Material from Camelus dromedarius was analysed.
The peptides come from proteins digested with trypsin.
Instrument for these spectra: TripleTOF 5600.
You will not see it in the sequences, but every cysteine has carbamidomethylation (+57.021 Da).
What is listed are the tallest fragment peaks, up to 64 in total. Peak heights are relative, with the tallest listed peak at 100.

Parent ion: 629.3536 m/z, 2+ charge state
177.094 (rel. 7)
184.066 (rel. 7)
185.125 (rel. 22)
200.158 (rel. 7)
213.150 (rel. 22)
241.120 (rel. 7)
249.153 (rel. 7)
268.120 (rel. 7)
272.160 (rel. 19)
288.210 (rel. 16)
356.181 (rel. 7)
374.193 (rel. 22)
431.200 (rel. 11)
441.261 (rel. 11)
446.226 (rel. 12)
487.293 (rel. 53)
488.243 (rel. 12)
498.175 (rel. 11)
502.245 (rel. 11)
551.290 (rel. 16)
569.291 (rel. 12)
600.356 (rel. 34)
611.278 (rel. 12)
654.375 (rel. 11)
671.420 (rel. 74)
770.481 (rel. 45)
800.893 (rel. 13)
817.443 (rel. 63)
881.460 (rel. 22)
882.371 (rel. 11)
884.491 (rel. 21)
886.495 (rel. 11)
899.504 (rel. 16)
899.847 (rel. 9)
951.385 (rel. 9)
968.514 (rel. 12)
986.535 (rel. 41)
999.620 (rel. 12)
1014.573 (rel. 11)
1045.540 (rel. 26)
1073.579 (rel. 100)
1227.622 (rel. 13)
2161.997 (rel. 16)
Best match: ALSSEVALLQAR
P(correct): 99%
Alternatives: none
Precursor mass error: -12.9 ppm; Intensity explained: 54%; Source protein: Dolichyl-diphosphooligosaccharide--protein glycosyltransferase subunit 1 (Cadr_000020760, A0A5N4CYK0); Residues: 443-454; Neutral mass: 1256.693 Da; Order not shown by the fragments: A1-L2, Q10-R12
Ion assignments: y10 (1073.579); y6 (671.420); y4 (487.293); y7 (770.481); y9 (986.535); y5 (600.356); b2 (185.125); b9 (884.491); b3 (272.160); y8 (899.504); b6-H2O (569.291); y9-H2O (968.514); b5 (488.243); y8-H2O++ (441.261); y6-NH3 (654.375)